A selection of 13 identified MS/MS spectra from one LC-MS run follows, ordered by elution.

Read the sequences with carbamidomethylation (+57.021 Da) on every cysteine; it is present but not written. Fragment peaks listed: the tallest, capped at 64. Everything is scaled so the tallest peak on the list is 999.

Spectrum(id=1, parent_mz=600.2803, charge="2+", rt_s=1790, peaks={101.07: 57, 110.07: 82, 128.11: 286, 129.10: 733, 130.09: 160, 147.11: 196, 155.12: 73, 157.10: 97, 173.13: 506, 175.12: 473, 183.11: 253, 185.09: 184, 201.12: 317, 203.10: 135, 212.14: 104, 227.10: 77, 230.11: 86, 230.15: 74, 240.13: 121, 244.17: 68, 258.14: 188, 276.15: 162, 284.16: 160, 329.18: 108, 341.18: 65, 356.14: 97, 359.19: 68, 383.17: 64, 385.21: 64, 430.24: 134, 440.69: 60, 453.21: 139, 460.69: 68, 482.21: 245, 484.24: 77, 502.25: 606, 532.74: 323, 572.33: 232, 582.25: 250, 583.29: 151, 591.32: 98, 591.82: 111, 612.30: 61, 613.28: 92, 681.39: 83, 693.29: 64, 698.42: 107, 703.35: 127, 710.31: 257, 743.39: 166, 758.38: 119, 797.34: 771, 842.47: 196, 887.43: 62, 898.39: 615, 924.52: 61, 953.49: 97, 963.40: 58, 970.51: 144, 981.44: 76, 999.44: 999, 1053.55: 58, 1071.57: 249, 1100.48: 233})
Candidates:
1. VTTTSQEYDR, 0.99
Explained peaks: [(175.12, "y1"), (453.21, "y3"), (582.25, "y4"), (710.31, "y5"), (797.34, "y6"), (898.39, "y7"), (999.44, "y8"), (1100.48, "y9"), (201.12, "b2"), (693.29, "y5-NH3"), (440.69, "y7-H2O++"), (981.44, "y8-H2O"), (183.11, "b2-H2O"), (284.16, "b3-H2O"), (385.21, "b4-H2O"), (173.13, "a2"), (185.09, "int TT-H2O"), (203.10, "int TT"), (101.07, "imm Q")]
Looks chimeric with: KTQVLQPEEK/2 at m/z 600.33, with y1 147.11, b2 230.15, y2 276.15, y4 502.25, b6 698.42, y6 743.39, y7 842.47, y8 970.51, y9 1071.57

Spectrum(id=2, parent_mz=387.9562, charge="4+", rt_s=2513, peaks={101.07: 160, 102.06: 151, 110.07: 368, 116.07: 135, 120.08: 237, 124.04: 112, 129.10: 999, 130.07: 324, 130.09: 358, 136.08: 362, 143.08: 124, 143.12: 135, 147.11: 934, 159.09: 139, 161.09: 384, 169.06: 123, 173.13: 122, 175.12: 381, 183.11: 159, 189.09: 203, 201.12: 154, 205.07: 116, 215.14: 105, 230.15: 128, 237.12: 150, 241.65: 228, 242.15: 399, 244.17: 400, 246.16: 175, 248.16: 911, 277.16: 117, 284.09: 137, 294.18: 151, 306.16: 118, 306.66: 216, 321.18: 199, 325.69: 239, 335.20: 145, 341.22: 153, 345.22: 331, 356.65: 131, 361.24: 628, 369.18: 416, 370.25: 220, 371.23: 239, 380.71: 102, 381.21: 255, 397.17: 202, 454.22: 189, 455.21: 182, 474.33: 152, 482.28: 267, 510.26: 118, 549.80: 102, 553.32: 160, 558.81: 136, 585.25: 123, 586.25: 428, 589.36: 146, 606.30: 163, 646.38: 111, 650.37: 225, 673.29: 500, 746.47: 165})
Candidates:
1. QVKDWNQPAHVAR, 0.99
Explained peaks: [(175.12, "y1"), (246.16, "y2"), (345.22, "y3"), (482.28, "y4"), (241.65, "y4++"), (553.32, "y5"), (277.16, "y5++"), (650.37, "y6"), (325.69, "y6++"), (381.21, "y7-NH3++"), (101.07, "a1"), (110.07, "imm H"), (159.09, "imm W")]

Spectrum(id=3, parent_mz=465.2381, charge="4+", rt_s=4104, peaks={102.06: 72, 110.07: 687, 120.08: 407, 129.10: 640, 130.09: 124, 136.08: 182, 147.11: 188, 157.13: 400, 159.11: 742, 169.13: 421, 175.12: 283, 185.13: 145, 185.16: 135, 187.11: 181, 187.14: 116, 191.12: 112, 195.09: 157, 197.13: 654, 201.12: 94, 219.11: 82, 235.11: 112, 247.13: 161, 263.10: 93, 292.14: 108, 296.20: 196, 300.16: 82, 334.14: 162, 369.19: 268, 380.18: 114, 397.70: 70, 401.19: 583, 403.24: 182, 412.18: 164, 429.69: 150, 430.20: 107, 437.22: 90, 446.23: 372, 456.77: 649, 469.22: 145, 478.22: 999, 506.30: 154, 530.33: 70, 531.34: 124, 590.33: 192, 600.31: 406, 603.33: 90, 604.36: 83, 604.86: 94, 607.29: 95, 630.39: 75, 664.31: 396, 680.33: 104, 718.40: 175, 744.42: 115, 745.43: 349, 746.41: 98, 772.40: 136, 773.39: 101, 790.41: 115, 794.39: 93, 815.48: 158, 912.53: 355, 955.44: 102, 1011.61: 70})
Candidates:
1. IKDFANTIPGHGGIM(ox)DR, 0.90
Explained peaks: [(175.12, "y1"), (607.29, "y5"), (664.31, "y6"), (401.19, "y7++"), (955.44, "y9"), (478.22, "y9++"), (790.41, "b7"), (600.31, "y6-CH4SO"), (369.19, "y7-CH4SO++"), (794.39, "y8-CH4SO"), (446.23, "y9-CH4SO++"), (469.22, "y9-H2O++"), (772.40, "b7-H2O"), (773.39, "b7-NH3"), (292.14, "int PGH"), (334.14, "int DFA"), (110.07, "imm H"), (120.08, "imm F")]

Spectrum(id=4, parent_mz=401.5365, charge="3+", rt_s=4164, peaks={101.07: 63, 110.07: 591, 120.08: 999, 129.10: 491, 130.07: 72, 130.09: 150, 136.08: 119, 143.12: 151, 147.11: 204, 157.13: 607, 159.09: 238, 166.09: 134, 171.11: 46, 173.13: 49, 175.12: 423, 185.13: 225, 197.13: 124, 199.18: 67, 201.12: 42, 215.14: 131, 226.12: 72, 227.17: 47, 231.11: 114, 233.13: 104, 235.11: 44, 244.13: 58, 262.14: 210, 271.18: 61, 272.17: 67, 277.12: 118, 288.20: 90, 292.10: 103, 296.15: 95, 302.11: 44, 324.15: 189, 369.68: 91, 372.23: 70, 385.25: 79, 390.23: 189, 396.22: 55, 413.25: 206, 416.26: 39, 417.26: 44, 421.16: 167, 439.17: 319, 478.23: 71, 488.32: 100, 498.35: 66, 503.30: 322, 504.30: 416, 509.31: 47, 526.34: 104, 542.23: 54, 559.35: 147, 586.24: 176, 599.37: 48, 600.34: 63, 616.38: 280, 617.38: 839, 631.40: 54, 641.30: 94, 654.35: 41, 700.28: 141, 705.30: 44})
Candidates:
1. HWDFNIKDK, 0.99
Explained peaks: [(147.11, "y1"), (262.14, "y2"), (390.23, "y3"), (324.15, "b2"), (439.17, "b3"), (586.24, "b4"), (700.28, "b5"), (129.10, "y1-H2O"), (130.09, "y1-NH3"), (244.13, "y2-H2O"), (372.23, "y3-H2O"), (421.16, "b3-H2O"), (296.15, "a2"), (503.30, "int FNIK"), (110.07, "imm H"), (120.08, "imm F"), (159.09, "imm W")]

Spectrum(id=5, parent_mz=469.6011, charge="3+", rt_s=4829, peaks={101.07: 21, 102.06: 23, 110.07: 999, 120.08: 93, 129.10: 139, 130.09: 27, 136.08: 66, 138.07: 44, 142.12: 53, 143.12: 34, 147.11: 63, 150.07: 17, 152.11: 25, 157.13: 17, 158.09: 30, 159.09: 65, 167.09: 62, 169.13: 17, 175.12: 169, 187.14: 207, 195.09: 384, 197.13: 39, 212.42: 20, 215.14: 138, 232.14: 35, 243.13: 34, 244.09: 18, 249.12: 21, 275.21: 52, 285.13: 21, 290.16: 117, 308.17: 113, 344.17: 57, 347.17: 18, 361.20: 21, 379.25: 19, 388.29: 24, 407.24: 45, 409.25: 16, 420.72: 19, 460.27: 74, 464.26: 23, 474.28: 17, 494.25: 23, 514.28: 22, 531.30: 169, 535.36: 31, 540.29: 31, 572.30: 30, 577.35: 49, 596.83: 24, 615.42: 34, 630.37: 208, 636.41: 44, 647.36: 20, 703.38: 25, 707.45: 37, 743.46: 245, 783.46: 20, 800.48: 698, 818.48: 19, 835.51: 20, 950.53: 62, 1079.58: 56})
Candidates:
1. LTLEDQATFIKK, 0.99
Explained peaks: [(147.11, "y1"), (275.21, "y2"), (388.29, "y3"), (535.36, "y4"), (636.41, "y5"), (707.45, "y6"), (835.51, "y7"), (950.53, "y8"), (1079.58, "y9"), (540.29, "y9++"), (596.83, "y10++"), (647.36, "y11++"), (215.14, "b2"), (572.30, "b5"), (129.10, "y1-H2O"), (130.09, "y1-NH3"), (818.48, "y7-NH3"), (409.25, "y7-H2O++"), (197.13, "b2-H2O"), (187.14, "a2"), (101.07, "imm Q"), (102.06, "imm E"), (120.08, "imm F")]
Looks chimeric with: HGLVGLWR/2 at m/z 469.27, with y1 175.12, b2 195.09, b3 308.17, y2 361.20, b4 407.24, b5 464.26, y3 474.28, y4 531.30, b6 577.35, y5 630.37, y6 743.46, y7 800.48

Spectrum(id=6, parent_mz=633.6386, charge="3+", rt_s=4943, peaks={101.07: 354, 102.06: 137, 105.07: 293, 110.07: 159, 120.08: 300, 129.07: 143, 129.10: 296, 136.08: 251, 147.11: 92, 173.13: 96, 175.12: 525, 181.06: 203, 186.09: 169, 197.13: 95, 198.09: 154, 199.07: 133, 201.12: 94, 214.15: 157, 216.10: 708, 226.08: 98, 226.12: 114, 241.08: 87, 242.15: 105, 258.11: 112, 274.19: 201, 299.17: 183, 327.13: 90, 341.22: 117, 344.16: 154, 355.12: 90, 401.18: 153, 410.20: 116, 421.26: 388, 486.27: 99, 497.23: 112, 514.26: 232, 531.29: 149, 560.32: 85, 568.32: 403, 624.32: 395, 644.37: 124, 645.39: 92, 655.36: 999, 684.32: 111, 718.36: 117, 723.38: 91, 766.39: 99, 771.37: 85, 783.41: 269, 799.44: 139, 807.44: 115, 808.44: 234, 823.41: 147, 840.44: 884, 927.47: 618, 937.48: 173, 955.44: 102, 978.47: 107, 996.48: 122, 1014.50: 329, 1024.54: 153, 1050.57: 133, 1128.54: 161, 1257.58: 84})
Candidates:
1. SQQGLQENSSGQSFFVR, 0.99
Explained peaks: [(175.12, "y1"), (274.19, "y2"), (421.26, "y3"), (568.32, "y4"), (655.36, "y5"), (783.41, "y6"), (840.44, "y7"), (927.47, "y8"), (1014.50, "y9"), (1128.54, "y10"), (1257.58, "y11"), (216.10, "b2"), (344.16, "b3"), (401.18, "b4"), (514.26, "b5"), (771.37, "b7"), (766.39, "y6-NH3"), (823.41, "y7-NH3"), (996.48, "y9-H2O"), (684.32, "y12-H2O++"), (198.09, "b2-H2O"), (199.07, "b2-NH3"), (327.13, "b3-NH3"), (497.23, "b5-NH3"), (486.27, "a5"), (186.09, "int QG"), (214.15, "int LQ-CO"), (242.15, "int LQ"), (258.11, "int QE"), (299.17, "int QGL"), (101.07, "imm Q"), (102.06, "imm E"), (120.08, "imm F")]

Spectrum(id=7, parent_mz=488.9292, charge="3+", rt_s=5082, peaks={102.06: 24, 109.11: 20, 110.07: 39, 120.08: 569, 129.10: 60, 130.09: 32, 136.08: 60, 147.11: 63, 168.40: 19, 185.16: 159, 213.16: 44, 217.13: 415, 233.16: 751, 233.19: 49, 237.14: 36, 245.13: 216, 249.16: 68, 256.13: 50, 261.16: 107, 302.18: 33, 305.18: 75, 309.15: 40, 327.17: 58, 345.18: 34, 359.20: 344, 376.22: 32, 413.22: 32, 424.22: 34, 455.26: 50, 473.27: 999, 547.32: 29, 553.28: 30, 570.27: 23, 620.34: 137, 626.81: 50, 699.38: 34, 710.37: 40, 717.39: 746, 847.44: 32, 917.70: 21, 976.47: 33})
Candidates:
1. LVLYEHYLGTEK, 0.90
Explained peaks: [(147.11, "y1"), (547.32, "y5"), (710.37, "y6"), (847.44, "y7"), (424.22, "y7++"), (976.47, "y8"), (570.27, "y9++"), (626.81, "y10++"), (213.16, "b2"), (129.10, "y1-H2O"), (130.09, "y1-NH3"), (185.16, "a2"), (102.06, "imm E"), (110.07, "imm H"), (136.08, "imm Y")]
Looks chimeric with: FIPFPASAK/2 at m/z 489.28, with b2 261.16, y3 305.18, y5 473.27, y6 620.34, y7 717.39

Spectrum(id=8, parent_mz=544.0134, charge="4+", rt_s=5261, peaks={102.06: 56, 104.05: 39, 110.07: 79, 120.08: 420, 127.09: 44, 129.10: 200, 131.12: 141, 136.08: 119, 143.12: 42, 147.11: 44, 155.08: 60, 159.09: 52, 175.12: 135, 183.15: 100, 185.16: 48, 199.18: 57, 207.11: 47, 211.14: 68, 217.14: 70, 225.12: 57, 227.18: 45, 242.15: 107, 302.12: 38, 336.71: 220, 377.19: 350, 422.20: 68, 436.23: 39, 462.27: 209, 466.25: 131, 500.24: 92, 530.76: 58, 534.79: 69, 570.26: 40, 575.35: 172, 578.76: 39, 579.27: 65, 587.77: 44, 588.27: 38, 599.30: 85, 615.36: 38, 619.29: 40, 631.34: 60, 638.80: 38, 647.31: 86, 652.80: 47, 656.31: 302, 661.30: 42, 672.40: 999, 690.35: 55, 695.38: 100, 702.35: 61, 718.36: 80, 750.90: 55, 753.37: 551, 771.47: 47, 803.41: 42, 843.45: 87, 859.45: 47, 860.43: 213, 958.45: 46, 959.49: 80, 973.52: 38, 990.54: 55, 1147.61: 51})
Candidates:
1. RLDDKNTDESFVPGYNFR, 0.99
Explained peaks: [(175.12, "y1"), (436.23, "y3"), (599.30, "y4"), (656.31, "y5"), (753.37, "y6"), (377.19, "y6++"), (500.24, "b4"), (958.45, "b8"), (587.77, "b10++"), (661.30, "b11++"), (127.09, "b2-NH3++"), (578.76, "b10-H2O++"), (652.80, "b11-NH3++"), (102.06, "imm E"), (120.08, "imm F"), (136.08, "imm Y")]

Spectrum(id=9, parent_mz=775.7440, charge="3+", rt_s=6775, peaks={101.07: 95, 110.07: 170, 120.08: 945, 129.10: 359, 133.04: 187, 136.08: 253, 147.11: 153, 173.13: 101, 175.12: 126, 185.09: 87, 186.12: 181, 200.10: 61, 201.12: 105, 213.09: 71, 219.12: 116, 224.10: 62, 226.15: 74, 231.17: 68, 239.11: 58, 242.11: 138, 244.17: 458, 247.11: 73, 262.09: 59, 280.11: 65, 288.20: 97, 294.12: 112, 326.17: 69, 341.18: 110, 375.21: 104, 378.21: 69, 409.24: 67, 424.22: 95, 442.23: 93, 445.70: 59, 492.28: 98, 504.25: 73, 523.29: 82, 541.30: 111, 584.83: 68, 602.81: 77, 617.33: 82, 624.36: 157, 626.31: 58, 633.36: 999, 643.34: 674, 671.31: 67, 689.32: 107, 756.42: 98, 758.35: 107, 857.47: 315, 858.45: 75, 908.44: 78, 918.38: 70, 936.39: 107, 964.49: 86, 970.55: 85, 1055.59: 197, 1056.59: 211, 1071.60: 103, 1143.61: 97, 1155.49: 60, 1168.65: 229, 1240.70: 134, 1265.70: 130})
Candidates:
1. GTTVTVTTDPSPPTITIPEELR, 0.90
Explained peaks: [(175.12, "y1"), (288.20, "y2"), (643.34, "y5"), (756.42, "y6"), (857.47, "y7"), (970.55, "y8"), (1071.60, "y9"), (1168.65, "y10"), (584.83, "y10++"), (1265.70, "y11"), (633.36, "y11++"), (626.31, "y5-NH3"), (624.36, "y11-H2O++"), (242.11, "b3-H2O"), (341.18, "b4-H2O"), (442.23, "b5-H2O"), (541.30, "b6-H2O"), (409.24, "int PPTI")]
Looks chimeric with: YSHTSLSCFAQENM(ox)AIGKPDLIIEMPK/4 at m/z 774.88, with y1 147.11, y2 244.17, y3 375.21, y4 504.25, y5 617.33, b6 689.32, b8 936.39, y11 1240.70

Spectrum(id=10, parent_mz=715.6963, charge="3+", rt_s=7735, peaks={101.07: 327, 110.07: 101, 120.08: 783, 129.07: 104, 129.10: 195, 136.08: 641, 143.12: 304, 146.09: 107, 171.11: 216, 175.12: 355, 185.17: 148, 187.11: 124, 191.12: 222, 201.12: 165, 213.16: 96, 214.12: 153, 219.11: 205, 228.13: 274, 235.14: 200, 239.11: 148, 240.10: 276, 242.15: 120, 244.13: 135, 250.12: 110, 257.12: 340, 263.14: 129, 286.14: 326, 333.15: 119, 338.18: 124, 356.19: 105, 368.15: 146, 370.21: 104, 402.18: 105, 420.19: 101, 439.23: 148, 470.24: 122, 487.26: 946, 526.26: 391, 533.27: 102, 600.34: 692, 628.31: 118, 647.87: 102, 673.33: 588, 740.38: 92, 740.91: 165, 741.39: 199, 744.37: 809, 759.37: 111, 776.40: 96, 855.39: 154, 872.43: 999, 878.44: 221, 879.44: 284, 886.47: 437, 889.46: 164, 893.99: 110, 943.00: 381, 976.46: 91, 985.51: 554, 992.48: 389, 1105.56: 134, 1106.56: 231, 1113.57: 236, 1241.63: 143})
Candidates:
1. FANSLSGVQQQLQAFSTYR, 0.99
Explained peaks: [(175.12, "y1"), (338.18, "y2"), (439.23, "y3"), (526.26, "y4"), (673.33, "y5"), (744.37, "y6"), (872.43, "y7"), (985.51, "y8"), (1113.57, "y9"), (1241.63, "y10"), (219.11, "b2"), (333.15, "b3"), (420.19, "b4"), (533.27, "b5"), (776.40, "b8"), (855.39, "y7-NH3"), (402.18, "b4-H2O"), (759.37, "b8-NH3"), (191.12, "a2"), (201.12, "int SL"), (228.13, "int VQ"), (242.15, "int QL"), (244.13, "int SGV"), (257.12, "int QQ"), (356.19, "int VQQ"), (370.21, "int QQL"), (101.07, "imm Q"), (120.08, "imm F"), (136.08, "imm Y")]
Looks chimeric with: GIDVQQVSLVINYDLPTNR/3 at m/z 715.38, with b2 171.11, b3 286.14, y4 487.26, y5 600.34, y7 878.44, y8 992.48, y9 1105.56

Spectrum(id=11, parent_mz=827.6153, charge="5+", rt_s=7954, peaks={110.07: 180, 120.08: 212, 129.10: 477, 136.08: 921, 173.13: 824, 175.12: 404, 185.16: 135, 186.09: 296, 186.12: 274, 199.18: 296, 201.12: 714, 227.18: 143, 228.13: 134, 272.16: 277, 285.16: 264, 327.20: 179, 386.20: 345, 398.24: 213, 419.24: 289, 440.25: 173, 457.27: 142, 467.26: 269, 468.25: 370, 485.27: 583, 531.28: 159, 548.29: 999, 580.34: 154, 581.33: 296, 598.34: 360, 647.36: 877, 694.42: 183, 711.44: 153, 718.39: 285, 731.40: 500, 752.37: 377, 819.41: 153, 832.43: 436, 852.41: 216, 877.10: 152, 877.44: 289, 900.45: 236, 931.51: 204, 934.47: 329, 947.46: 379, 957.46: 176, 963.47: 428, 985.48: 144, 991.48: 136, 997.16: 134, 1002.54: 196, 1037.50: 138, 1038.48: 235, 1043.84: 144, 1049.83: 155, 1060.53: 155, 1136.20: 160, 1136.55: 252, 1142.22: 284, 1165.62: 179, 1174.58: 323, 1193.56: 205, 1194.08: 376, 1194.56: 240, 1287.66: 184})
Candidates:
1. SLANVILGGYGTTSTAGGKPM(ox)EISGTHTEINLDNAVEMIR, 0.90
Explained peaks: [(175.12, "y1"), (419.24, "y3"), (548.29, "y4"), (647.36, "y5"), (718.39, "y6"), (832.43, "y7"), (947.46, "y8"), (1060.53, "y9"), (1174.58, "y10"), (1287.66, "y11"), (1193.56, "y21++"), (900.45, "y25+++"), (201.12, "b2"), (272.16, "b3"), (386.20, "b4"), (485.27, "b5"), (711.44, "b7"), (819.41, "y14-NH3++"), (1136.55, "y20-NH3++"), (467.26, "b5-H2O"), (468.25, "b5-NH3"), (580.34, "b6-H2O"), (581.33, "b6-NH3"), (694.42, "b7-NH3"), (173.13, "a2"), (457.27, "a5"), (186.09, "int AN"), (186.12, "int GK"), (199.18, "int IL-CO"), (227.18, "int IL"), (228.13, "int IN"), (285.16, "int ANV"), (327.20, "int NVI"), (398.24, "int LANV"), (110.07, "imm H"), (136.08, "imm Y")]

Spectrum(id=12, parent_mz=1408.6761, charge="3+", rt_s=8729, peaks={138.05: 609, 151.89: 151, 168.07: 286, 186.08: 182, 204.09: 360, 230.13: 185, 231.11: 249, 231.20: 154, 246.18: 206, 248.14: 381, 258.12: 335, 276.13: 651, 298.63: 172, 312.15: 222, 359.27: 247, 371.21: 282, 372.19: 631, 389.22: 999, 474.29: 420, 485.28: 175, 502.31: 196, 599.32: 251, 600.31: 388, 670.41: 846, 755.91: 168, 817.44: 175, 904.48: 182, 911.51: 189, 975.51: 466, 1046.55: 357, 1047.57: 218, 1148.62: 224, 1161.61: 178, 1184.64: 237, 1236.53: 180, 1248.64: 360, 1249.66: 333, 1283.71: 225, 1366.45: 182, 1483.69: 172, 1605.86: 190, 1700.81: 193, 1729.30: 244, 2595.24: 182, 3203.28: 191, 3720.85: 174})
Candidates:
1. QFLLDSGYFSDNILCHFCASMISGLVTTAASM(ox)PVDIVK, 0.90
Explained peaks: [(246.18, "y2"), (359.27, "y3"), (474.29, "y4"), (670.41, "y6"), (817.44, "y7"), (904.48, "y8"), (975.51, "y9"), (1046.55, "y10"), (1248.64, "y12"), (276.13, "b2"), (389.22, "b3"), (502.31, "b4"), (911.51, "y9-CH4SO"), (1184.64, "y12-CH4SO"), (258.12, "b2-H2O"), (371.21, "b3-H2O"), (372.19, "b3-NH3"), (485.28, "b4-NH3"), (599.32, "b5-H2O"), (1483.69, "b13-NH3"), (248.14, "a2"), (312.15, "int PVD")]

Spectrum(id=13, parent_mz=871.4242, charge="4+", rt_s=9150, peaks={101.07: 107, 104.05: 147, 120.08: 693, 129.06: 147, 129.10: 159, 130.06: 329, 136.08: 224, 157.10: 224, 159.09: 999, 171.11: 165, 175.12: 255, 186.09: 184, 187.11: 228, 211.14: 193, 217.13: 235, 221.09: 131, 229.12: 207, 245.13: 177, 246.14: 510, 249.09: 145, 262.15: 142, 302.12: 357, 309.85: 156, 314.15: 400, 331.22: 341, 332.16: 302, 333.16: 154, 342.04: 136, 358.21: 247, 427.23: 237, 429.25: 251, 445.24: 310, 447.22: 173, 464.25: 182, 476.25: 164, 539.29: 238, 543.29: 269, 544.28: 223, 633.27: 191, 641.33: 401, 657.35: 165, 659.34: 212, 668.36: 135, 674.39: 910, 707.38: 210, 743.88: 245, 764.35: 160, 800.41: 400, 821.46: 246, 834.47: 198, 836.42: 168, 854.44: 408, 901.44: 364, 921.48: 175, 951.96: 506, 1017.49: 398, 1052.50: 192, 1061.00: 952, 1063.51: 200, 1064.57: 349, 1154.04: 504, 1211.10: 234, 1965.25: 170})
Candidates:
1. M(ox)TPFSAIGLELWSMTSDIFFDNFIISGDRR, 0.90
Explained peaks: [(175.12, "y1"), (331.22, "y2"), (539.29, "y9++"), (447.22, "y11+++"), (743.88, "y12++"), (800.41, "y13++"), (901.44, "y15++"), (951.96, "y16++"), (1017.49, "y17++"), (1061.00, "y18++"), (1154.04, "y19++"), (249.09, "b2"), (764.35, "b7"), (1063.51, "b10"), (1052.50, "y18-NH3++"), (633.27, "b6-H2O"), (221.09, "a2"), (314.15, "int PFS-H2O"), (332.16, "int PFS"), (104.05, "imm M"), (120.08, "imm F"), (159.09, "imm W")]

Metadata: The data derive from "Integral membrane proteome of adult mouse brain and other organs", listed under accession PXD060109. The specimen is from Mus musculus. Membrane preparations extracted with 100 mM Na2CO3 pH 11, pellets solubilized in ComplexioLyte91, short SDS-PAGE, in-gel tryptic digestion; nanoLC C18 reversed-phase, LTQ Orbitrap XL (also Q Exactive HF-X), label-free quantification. Experimental condition: genotype: wild type; material: spleen; extract: integral membrane fraction (carbonate-extracted); time: adult. The proteins were cleaved with trypsin.